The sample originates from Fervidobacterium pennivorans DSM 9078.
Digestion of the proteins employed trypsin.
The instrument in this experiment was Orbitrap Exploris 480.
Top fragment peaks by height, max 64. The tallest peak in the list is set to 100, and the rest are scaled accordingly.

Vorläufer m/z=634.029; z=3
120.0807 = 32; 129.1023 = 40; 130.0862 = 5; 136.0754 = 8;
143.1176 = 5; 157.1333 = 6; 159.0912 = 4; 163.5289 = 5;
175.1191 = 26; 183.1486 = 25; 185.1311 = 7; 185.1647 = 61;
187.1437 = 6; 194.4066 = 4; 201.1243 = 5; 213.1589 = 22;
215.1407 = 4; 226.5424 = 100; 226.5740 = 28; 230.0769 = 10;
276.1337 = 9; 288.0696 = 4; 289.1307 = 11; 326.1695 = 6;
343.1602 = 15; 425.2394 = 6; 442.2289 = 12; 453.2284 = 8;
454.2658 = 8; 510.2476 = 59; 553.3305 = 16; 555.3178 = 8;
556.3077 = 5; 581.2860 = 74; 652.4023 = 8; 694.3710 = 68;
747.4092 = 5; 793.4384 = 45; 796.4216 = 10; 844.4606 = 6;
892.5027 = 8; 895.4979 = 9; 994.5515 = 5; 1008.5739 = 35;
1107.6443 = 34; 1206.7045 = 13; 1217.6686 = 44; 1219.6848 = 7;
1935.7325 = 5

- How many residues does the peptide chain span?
  17 residues in total.

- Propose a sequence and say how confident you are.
  VINDLKPDLVVLAGFMR [firm, 99%]

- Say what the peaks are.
  120.0807 imm. F; 175.1191 y1; 185.1647 a2; 213.1589 b2; 230.0769 internal-ND; 276.1337 internal-AGF; 289.1307 y2-NH3; 326.1695 internal-PDL; 343.1602 internal-IND; 425.2394 internal-PDLV; 442.2289 b4; 453.2284 y3; 454.2658 internal-DLKP; 510.2476 y4; 555.3178 b5; 581.2860 y5; 694.3710 y6; 793.4384 y7; 844.4606 y15²⁺; 892.5027 y8; 895.4979 b8; 1008.5739 b9; 1107.6443 b10; 1206.7045 b11; 1217.6686 y11

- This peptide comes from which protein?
  Phosphoribosylglycinamide formyltransferase (purN, H9UES1), residues 75 to 91.

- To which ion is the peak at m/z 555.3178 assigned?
  mz=555.3178; ion=b5; description=the first 5 residues (VINDL), charge 1+